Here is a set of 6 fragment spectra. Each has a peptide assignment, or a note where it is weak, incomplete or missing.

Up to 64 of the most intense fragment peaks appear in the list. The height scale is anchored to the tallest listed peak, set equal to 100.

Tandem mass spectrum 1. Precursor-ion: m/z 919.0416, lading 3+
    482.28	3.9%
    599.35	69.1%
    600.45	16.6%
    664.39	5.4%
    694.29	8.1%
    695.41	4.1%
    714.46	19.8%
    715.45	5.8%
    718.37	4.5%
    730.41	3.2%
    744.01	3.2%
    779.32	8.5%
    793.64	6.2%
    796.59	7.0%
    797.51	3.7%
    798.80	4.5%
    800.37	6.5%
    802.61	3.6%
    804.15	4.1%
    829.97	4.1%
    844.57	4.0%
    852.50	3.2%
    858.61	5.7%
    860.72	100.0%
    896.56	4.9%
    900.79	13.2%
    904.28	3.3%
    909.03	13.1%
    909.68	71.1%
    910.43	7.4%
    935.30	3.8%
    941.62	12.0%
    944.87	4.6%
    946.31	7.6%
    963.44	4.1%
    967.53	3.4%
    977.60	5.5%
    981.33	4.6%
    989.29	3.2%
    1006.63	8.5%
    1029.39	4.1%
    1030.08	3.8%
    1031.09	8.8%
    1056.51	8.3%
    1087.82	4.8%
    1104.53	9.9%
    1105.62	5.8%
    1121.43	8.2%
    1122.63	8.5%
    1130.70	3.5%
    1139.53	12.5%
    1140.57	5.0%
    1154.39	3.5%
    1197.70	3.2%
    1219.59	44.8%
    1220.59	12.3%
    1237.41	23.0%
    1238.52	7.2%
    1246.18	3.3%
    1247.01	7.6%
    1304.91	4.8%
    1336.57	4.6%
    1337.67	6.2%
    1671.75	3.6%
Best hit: not identified

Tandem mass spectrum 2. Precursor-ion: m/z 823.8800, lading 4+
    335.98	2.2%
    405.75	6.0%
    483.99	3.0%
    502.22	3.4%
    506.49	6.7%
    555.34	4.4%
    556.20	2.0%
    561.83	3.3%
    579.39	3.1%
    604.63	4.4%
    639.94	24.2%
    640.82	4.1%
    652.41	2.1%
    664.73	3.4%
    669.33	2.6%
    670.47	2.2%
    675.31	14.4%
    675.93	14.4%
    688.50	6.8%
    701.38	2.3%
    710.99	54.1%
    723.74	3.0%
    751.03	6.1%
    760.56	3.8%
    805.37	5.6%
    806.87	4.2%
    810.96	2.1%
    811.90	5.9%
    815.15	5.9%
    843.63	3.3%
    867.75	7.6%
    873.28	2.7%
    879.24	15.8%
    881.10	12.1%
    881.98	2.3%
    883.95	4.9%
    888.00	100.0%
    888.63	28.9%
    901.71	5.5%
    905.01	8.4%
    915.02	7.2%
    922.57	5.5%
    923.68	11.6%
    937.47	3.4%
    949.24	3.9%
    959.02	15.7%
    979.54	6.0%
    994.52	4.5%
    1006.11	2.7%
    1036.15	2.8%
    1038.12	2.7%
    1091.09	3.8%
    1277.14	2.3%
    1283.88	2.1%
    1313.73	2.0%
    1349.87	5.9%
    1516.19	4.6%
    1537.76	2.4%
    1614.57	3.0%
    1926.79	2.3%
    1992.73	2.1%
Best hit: no reliable match

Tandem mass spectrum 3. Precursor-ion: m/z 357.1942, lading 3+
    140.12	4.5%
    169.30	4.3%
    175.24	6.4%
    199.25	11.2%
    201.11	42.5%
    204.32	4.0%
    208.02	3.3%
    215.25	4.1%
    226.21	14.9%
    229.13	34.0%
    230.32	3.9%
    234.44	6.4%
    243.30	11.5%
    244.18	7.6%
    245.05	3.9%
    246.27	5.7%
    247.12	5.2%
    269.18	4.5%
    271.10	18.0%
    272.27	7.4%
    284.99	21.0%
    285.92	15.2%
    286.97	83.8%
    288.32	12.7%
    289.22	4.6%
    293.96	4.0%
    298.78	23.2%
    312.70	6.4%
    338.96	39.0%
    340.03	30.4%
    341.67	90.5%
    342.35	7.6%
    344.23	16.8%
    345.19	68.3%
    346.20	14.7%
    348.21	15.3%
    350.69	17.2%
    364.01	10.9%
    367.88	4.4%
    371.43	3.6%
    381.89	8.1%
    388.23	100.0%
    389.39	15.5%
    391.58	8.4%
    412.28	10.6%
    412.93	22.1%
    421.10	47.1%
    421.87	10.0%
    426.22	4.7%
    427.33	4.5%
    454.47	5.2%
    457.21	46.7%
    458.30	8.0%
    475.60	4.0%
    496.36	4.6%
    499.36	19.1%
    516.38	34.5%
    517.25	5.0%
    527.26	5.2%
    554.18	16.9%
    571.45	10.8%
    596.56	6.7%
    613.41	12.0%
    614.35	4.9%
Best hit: none found

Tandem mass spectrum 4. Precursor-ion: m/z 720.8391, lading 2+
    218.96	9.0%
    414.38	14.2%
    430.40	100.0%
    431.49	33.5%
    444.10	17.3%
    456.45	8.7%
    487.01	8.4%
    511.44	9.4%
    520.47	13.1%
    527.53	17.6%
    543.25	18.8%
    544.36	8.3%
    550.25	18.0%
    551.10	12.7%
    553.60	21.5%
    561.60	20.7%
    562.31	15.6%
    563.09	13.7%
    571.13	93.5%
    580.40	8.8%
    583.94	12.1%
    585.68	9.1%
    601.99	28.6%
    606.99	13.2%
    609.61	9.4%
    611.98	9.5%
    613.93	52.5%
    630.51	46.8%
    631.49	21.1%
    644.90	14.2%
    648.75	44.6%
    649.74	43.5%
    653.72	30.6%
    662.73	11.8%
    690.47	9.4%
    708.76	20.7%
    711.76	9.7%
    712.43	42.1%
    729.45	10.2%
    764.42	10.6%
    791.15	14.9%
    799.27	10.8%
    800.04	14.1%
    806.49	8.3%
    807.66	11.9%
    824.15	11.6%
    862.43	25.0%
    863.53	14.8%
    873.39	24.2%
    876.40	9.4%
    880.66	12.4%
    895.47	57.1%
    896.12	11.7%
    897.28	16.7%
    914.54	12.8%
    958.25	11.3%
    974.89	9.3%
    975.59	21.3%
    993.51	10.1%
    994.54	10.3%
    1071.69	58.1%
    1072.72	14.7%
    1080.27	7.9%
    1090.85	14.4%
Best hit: unassigned

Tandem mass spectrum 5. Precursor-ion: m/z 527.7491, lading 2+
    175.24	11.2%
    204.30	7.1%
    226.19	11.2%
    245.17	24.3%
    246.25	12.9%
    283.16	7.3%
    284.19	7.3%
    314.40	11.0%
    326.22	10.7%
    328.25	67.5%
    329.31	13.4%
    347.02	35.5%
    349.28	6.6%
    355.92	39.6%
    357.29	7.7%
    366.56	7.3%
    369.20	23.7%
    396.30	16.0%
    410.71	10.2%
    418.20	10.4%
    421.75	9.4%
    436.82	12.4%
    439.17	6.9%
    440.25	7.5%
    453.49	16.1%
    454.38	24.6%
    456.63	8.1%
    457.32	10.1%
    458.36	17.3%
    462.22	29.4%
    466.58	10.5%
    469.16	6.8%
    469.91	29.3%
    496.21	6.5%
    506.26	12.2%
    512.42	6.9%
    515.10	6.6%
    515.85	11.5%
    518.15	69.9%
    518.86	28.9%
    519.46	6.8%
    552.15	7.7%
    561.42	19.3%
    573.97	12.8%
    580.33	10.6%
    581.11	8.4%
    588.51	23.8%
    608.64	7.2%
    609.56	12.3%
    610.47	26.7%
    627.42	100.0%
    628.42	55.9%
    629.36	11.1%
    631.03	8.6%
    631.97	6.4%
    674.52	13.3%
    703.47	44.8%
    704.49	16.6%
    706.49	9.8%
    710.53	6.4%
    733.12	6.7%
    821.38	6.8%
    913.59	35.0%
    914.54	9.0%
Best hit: AS(ph)IDIGATAR (confidence 95%)
Mods: phosphorylation on S2 | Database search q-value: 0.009
Fragment assignments: y1 (175.24), y3 (347.02), b4-H3PO4 (369.20), y4 (418.20), a4 (439.17), y5-H2O (457.32), y5-NH3 (458.36), precursor-H2O++ (518.86), b5 (580.33), y6 (588.51), b7-H3PO4 (610.47), y7 (703.47), y7 isotope (704.49)

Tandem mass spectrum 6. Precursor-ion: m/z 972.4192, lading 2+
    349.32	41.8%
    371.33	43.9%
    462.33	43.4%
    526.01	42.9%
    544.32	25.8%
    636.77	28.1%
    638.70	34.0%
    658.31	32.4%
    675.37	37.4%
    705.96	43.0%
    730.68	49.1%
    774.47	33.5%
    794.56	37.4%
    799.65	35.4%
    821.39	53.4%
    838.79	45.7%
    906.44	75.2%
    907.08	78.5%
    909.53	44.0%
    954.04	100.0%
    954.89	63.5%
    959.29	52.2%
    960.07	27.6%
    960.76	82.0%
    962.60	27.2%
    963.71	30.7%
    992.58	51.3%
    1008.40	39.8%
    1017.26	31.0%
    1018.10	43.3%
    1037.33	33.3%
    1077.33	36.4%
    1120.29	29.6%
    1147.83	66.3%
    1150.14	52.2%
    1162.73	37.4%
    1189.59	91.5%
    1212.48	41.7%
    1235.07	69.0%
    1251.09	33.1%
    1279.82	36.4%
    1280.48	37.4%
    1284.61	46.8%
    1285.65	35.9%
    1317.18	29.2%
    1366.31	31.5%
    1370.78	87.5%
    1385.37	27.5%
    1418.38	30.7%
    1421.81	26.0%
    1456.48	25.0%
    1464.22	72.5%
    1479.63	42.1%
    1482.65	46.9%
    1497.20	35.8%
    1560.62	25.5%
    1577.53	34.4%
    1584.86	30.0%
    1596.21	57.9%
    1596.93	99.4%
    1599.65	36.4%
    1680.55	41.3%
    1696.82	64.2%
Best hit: EAFTLFDS(ph)DGDGFITTK (confidence 70%); or EAFT(ph)LFDSDGDGFITTK (confidence 5%)
These differ only in where the modification sits.
Fragment assignments for the leading candidate: y3 (349.32), y4 (462.33), b5-H2O (544.32), y8 (838.79), precursor-H2O++ (963.71), b9-H3PO4 (1008.40), y10 (1120.29), y12-H3PO4 (1284.61), y12-H3PO4 isotope (1285.65), b13 (1482.65), y14 (1596.93), b15 (1696.82)

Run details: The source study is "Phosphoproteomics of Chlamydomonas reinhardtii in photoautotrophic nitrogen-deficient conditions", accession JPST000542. The study asks which phosphorylation events depend on the kinase TAR1 in Chlamydomonas reinhardtii under photoautotrophic nitrogen-deficient conditions with air containing 5% CO2. Wild type, the tar1-1 mutant and a third line (C1, probably a complemented line) were sampled at 0, 0.5 and 6 h, with four replicates each, for phosphoproteomics. Protein digestion was performed with trypsin. Instrument | LTQ Orbitrap. Fragment masses are of low resolution, good to about 0.5 m/z.